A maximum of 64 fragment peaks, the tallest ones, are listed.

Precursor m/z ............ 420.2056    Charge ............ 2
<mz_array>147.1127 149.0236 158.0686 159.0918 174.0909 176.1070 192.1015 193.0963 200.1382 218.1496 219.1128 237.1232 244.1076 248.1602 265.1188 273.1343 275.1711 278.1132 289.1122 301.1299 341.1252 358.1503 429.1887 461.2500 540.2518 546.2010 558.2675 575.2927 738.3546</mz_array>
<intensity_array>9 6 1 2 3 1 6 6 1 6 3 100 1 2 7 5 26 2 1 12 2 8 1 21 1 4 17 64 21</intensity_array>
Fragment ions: y1 at 147.11, imm. W at 159.09, y2-H2O at 200.14, y2 at 218.15, a2 at 237.12, int(WG) at 244.11, b2 at 265.12, int(NW-CO) at 273.13, y3 at 275.17, int(YN) at 278.11, int(NW) at 301.13, int(NWG) at 358.15, int(NWGA) at 429.19, y4 at 461.25, y5-NH3 at 558.27, y5 at 575.29, y6 at 738.35
Top hit: TYNWGAK (prob. 99%)
Chemical formula: C39H54N10O11; Monoisotopic mass: 838.3974 Da; Precursor error: -0.8 ppm; Share of listed intensity explained: 89%; Backbone bonds with an ion: 6 of 6; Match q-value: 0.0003

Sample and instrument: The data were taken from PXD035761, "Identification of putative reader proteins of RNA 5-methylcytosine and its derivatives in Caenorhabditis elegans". The sample is from Caenorhabditis elegans. Sample conditions: material: whole worm lysate, RNA bait pulldown; time: gravid adult; medium: NGM plates with E. coli HB101. Digestion was done with trypsin. Instrument = Q Exactive. Charge deconvolution was applied to those fragments whose charge was readable.